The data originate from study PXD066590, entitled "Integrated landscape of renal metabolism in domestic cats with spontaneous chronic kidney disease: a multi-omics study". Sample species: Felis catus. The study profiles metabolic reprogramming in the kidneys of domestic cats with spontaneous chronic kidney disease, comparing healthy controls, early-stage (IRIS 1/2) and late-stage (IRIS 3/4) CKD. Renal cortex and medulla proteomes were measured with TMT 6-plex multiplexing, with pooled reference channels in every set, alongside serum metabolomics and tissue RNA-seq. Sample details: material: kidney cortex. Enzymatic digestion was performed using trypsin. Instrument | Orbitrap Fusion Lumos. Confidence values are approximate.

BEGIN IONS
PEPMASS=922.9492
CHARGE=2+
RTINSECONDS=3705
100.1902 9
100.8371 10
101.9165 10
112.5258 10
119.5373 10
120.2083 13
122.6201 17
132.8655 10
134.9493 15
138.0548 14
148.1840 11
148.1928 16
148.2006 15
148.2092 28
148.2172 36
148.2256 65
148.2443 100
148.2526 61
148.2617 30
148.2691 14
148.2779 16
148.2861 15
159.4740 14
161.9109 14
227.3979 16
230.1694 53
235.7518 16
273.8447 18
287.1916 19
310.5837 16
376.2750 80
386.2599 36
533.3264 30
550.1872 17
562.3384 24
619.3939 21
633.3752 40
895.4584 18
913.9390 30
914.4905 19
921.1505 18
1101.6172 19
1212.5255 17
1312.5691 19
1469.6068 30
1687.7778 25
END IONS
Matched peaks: y1 376.28; y3 562.34; y4 633.38; y9 1312.57; b1 287.19; b2 386.26; b3 533.33; b8 1212.53; p-H2O++ 913.94; cleaved tag 230.17
Call: [TMT6plex]-GVFTEC[Carbamidomethyl]C[Carbamidomethyl]EAADK[TMT6plex] (99%)
Modifications: a TMT 6/10/11-plex tag on the N-terminus, carbamidomethylation on C6, carbamidomethylation on C7 and a TMT 6/10/11-plex tag on K12; Calculated monoisotopic mass: 1843.8850 Da; Explained intensity: 31%; Backbone bonds with an ion: 6 of 11; Protein's organism: Felis catus